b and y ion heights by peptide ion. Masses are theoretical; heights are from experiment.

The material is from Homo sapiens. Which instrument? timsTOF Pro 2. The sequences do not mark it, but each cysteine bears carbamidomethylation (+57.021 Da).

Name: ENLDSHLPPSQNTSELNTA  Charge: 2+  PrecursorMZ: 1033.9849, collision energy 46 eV
(472.204, 9999) b4, (634.304, 8031) y6, (696.295, 4099) b6, (809.379, 8031) b7, (906.432, 3935) b8
(1258.591, 9833) y12, (1433.666, 3769) b13, (1649.740, 6884) b15

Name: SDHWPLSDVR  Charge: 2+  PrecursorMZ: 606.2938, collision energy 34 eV
(274.187, 3142) y2, (340.125, 3667) b3, (476.246, 2468) y4, (526.204, 2494) b4, (589.330, 3567) y5
(623.257, 2842) b5, (686.383, 9999) y6, (736.341, 2020) b6, (872.462, 4140) y7, (938.400, 2044) b8
(1037.469, 2394) b9

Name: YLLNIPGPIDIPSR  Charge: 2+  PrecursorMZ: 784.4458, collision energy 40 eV
(262.151, 1142) y2, (277.155, 2419) b2, (359.204, 781) y3, (390.239, 2247) b3, (472.288, 2362) y4
(504.282, 2324) b4, (587.315, 1315) y5, (617.366, 2534) b5, (700.399, 1581) y6, (714.419, 933) b6
(771.440, 1981) b7, (797.452, 2267) y7, (854.473, 2380) y8, (951.526, 9999) y9, (1064.610, 2209) y10
(1178.653, 1999) y11, (1291.737, 1295) y12

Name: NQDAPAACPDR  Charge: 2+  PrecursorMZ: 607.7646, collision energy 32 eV
(358.136, 7568) b3, (547.229, 4953) y4, (618.266, 7382) y5, (689.304, 9530) y6, (786.356, 8876) y7
(857.393, 6635) y8, (972.420, 9999) y9

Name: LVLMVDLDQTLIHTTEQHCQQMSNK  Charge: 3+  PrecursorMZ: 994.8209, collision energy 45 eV
(326.244, 7421) b3, (457.284, 4111) b4, (479.228, 6869) y4, (556.353, 3374) b5, (580.750, 5580) y9++
(607.287, 2025) y5, (671.380, 9999) b6, (735.345, 8710) y6, (784.464, 4172) b7, (814.849, 9755) y13++
(899.491, 3864) b8, (978.457, 9262) y16++, (1156.542, 7792) y19++, (1160.494, 3191) y9, (1214.055, 6132) y20++
(1263.589, 4294) y21++, (1289.536, 2453) y10, (1385.651, 3925) y23++

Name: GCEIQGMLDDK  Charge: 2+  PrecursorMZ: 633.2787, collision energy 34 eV
(218.059, 3479) b2, (262.140, 3095) y2, (347.102, 1479) b3, (377.167, 2959) y3, (460.186, 1918) b4
(490.251, 1699) y4, (588.245, 4877) b5, (621.291, 2602) y5, (678.313, 9999) y6, (806.371, 7753) y7
(919.455, 3645) y8, (1004.418, 2082) b9, (1048.498, 1288) y9

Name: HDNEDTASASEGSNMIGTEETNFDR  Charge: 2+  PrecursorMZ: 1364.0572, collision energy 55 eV
(290.146, 7719) y2, (551.257, 9999) y4, (611.206, 7192) b5, (781.348, 6928) y6, (870.322, 8598) b8
(1068.459, 8857) y9, (1181.543, 8598) y10

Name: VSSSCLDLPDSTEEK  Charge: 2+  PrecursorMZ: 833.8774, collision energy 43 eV
(276.155, 1435) y2, (405.198, 1468) y3, (506.246, 1420) y4, (521.202, 1435) b5, (593.278, 1582) y5
(634.286, 3213) b6, (708.305, 2218) y6, (749.313, 620) b7, (805.357, 9999) y7, (862.398, 2888) b8
(918.441, 2676) y8, (1033.468, 1712) y9, (1146.552, 1125) y10, (1306.583, 783) y11, (1393.615, 815) y12
(1480.647, 701) y13